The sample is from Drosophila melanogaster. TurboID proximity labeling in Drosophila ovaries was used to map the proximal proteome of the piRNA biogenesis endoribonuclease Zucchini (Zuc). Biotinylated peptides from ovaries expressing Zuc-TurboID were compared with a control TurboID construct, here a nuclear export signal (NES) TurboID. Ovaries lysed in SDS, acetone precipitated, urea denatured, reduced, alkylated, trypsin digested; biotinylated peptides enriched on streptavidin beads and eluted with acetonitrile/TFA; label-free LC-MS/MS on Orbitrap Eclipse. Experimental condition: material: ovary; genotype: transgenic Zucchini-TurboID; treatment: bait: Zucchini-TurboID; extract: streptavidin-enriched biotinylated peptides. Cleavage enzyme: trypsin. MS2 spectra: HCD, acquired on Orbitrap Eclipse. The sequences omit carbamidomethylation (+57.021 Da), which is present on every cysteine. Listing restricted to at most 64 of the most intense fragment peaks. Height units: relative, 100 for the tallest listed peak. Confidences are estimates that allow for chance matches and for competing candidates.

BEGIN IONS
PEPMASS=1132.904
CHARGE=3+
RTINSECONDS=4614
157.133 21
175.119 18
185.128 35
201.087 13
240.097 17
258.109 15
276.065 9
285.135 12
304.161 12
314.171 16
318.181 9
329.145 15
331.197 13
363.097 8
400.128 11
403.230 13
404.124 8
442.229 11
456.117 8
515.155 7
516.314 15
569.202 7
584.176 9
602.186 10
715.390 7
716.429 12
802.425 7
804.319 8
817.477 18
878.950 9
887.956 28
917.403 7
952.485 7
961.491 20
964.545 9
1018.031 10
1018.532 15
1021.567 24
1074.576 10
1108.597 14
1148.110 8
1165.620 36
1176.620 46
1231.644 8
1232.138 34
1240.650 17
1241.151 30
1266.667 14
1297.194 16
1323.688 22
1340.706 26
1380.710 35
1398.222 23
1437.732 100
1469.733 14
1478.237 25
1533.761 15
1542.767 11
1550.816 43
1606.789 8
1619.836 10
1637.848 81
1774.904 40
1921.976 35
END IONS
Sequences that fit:
1) IAEQCDSLQGFLIFHSLGGGTGSGFTSLLVER	near certain, 99%
Modifications: only the fixed ones | Molecular formula: C150H234N40O48S | Calculated mass: 3395.6820 Da | Explained intensity: 91% | Cleavages seen: 29 of 31 | Taxon: Drosophila melanogaster
Peak annotations: 1437.732 -> y15, 1637.848 -> y17, 1176.620 -> y23++, 1550.816 -> y16, 1774.904 -> y18, 1165.620 -> y11, 1921.976 -> y19, 185.128 -> b2, 1380.710 -> y14, 1232.138 -> y24-NH3++, 1241.151 -> y24++ M+1, 887.956 -> y18++, 1340.706 -> y26++, 1478.237 -> y28++, 1021.567 -> y9, 1398.222 -> y27++, 1323.688 -> y13, 157.133 -> a2, 961.491 -> y19++, 175.119 -> y1, 817.477 -> y7, 240.097 -> internal EQ-H2O, 1240.650 -> y24++, 314.171 -> b3, 1297.194 -> y25++, 329.145 -> internal AEQ, 1018.532 -> y20++ M+1, 258.109 -> internal EQ, 516.314 -> y4, 1108.597 -> y10, 1266.667 -> y12, 1469.733 -> y28-NH3++, 201.087 -> internal AE, 403.230 -> y3, 716.429 -> y6, 285.135 -> internal FH, 304.161 -> y2, 442.229 -> b4, 1074.576 -> y21++, 1018.031 -> y20++, 1619.836 -> y17-H2O, 318.181 -> internal GFL, 964.545 -> y8, 276.065 -> internal CD, 878.950 -> y18-H2O++, 1606.789 -> y30++, 1148.110 -> y22++, 804.319 -> b7, 1231.644 -> y24-H2O++, 404.124 -> internal QCD, 363.097 -> internal CDS, 917.403 -> b8, 952.485 -> y19-H2O++